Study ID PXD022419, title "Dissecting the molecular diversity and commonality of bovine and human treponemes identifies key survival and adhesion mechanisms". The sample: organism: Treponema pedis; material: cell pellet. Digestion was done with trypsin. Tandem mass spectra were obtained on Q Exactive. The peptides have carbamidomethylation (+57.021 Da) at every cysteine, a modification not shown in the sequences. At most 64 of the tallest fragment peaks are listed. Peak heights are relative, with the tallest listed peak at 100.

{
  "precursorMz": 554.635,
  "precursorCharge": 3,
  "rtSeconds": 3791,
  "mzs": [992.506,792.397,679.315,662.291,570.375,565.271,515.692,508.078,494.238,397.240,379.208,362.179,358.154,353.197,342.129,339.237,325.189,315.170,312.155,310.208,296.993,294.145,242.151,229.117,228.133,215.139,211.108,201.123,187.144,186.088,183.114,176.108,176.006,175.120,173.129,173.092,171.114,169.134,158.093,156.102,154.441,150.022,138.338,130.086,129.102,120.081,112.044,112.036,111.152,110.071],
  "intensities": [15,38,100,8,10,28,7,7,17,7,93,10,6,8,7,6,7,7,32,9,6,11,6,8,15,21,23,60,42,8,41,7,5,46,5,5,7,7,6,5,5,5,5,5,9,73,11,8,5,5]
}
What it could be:
- EVTIGAVSLLNADGFR (0.99)
PTMs: none
Calculated monoisotopic mass: 1660.8784 Da
Matched intensity: 74%
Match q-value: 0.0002
Protein match: Efflux pump component MtrF (mtrF, S5ZWF5)
Residues whose order the peaks leave open: E1-V2, T3-V7, S8-L9, G14-F15
Explained peaks:
679.315  y6+
379.208  y3+
120.081  imm F
201.123  a2+
175.120  y1+
187.144  int TI-CO
792.397  y7+
312.155  b3-H2O+
565.271  y5+
211.108  b2-H2O+
215.139  int TI
494.238  y4+
228.133  int LN
992.506  y9+
362.179  y3-NH3+
662.291  y6-NH3+
229.117  b2+
186.088  int NA
171.114  int IG
242.151  int IGA
158.093  y1-NH3+